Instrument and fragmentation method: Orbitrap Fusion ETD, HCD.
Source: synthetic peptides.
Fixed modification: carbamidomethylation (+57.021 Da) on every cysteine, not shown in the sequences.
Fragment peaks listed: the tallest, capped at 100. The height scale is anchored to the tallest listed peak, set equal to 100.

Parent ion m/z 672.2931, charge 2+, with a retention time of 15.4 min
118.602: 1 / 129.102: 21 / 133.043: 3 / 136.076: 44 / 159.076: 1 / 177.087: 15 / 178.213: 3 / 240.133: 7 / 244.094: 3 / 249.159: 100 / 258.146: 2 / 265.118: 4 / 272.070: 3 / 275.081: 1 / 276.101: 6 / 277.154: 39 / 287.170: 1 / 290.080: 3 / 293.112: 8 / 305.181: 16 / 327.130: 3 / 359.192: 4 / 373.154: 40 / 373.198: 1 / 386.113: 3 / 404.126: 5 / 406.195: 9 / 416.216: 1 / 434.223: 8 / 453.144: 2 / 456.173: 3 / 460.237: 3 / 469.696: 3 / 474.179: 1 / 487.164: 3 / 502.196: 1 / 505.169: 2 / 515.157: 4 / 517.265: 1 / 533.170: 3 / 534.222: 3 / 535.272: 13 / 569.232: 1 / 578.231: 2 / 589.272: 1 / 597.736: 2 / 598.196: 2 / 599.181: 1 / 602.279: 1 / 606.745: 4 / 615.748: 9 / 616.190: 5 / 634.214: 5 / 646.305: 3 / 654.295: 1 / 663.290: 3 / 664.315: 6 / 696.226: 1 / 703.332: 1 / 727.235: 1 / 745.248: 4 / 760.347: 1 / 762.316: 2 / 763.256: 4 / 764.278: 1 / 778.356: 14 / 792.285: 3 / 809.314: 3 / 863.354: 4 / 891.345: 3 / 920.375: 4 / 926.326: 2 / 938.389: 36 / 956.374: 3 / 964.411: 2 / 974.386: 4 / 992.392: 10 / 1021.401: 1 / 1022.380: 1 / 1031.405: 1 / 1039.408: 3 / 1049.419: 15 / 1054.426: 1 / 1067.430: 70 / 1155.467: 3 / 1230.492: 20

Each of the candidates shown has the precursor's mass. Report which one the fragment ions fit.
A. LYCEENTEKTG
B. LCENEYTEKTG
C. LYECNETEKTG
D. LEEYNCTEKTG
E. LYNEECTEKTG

C, namely LYECNETEKTG.

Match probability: 99%
Fragment assignments:
- 133.043: immonium C(cam)
- 136.076: immonium Y
- 159.076: y2-H2O+
- 177.087: y2+
- 240.133: int EK-H2O
- 244.094: int NE
- 249.159: a2+
- 258.146: int EK
- 265.118: int YE-CO
- 272.070: int EC-H2O
- 275.081: int CN
- 277.154: b2+
- 287.170: y3-H2O+
- 290.080: int EC
- 293.112: int YE
- 305.181: y3+
- 359.192: int TEK
- 386.113: int ECN-H2O
- 404.126: int ECN
- 406.195: b3+
- 416.216: y4-H2O+
- 434.223: y4+
- 453.144: int YEC
- 460.237: int TEKT
- 469.696: y8++
- 474.179: int NETE
- 505.169: int CNET
- 517.265: y5-H2O+
- 533.170: int ECNE
- 534.222: y9++
- 535.272: y5+
- 606.745: y10-H2O++
- 615.748: y10++
- 646.305: y6-H2O+
- 663.290: parent-H2O++
- 664.315: y6+
- 760.347: y7-H2O+
- 778.356: y7+
- 792.285: b6-NH3+
- 809.314: b6+
- 920.375: y8-H2O+
- 938.389: y8+
- 1021.401: b8-H2O+
- 1022.380: b8-NH3+
- 1039.408: b8+
- 1049.419: y9-H2O+
- 1067.430: y9+
- 1230.492: y10+